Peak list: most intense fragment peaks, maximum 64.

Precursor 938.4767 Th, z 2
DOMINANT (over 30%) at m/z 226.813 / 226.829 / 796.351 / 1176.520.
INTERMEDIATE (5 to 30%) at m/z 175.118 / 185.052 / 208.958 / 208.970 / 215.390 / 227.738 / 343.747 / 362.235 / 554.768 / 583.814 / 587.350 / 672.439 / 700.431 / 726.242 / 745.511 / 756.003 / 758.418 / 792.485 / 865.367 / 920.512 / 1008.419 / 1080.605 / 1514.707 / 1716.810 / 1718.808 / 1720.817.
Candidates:
- (tmtpro)-GPQLPAPN(deam)MLMMDR - 80%
Measured neutral mass: 1874.939 Da
Annotation: {"y1": 175.118, "b1": 362.235, "b3": 587.350, "a4": 672.439, "b4": 700.431, "y6": 796.351, "y8": 1008.419, "b8": 1080.605, "y10": 1176.520, "y13": 1514.707}

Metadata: The proteins had been digested by trypsin. Instrument | Orbitrap Fusion Lumos.